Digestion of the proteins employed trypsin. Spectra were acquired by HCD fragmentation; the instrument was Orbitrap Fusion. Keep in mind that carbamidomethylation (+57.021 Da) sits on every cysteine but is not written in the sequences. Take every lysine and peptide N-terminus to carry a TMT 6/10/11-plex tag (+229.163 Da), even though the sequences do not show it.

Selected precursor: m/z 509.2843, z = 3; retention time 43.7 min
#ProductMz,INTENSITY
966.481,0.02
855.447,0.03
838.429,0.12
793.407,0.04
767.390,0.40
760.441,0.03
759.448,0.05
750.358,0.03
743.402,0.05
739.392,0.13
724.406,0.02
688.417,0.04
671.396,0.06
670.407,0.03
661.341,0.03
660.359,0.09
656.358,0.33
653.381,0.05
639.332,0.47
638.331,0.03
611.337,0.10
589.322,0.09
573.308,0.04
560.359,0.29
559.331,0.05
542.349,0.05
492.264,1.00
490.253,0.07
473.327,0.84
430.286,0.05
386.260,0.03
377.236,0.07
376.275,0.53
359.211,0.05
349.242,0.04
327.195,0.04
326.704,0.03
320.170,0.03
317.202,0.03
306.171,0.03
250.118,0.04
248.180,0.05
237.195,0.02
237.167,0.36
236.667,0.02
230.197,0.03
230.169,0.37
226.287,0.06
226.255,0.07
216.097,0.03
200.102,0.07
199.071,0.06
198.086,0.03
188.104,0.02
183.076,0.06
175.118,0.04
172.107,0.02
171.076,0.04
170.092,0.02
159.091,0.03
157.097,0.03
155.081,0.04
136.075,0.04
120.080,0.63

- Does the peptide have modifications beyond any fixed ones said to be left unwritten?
  No, none to report.

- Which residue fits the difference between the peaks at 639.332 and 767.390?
  Here the gap is 128.058, a match for glutamine (Q) with its residue mass of 128.059.

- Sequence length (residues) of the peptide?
  9 residues long.

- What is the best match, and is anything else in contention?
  {"FDFQAQSPK": 0.99}

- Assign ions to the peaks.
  {"120.080": "imm F", "172.107": "int(QA-CO)", "198.086": "int(QS-H2O)", "200.102": "int(QA)", "216.097": "int(QS)", "230.169": "tag ion", "237.167": "y(2)^2", "349.242": "a(1)", "376.275": "y(1)", "377.236": "b(1)", "473.327": "y(2)", "492.264": "b(2)", "542.349": "y(3)-H2O", "560.359": "y(3)", "611.337": "a(3)", "639.332": "b(3)", "670.407": "y(4)-H2O", "671.396": "y(4)-NH3", "688.417": "y(4)", "739.392": "a(4)", "750.358": "b(4)-NH3", "759.448": "y(5)", "767.390": "b(4)", "838.429": "b(5)", "966.481": "b(6)"}

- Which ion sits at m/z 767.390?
  What appears at m/z 767.390 is b(4), namely the first 4 residues (FDFQ), charge 1+.

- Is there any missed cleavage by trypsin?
  No, none.

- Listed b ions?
  b1, b2, b3, b4, b5 and b6.

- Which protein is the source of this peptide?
  Vinexin (SORBS3, O60504), residues 389 to 397.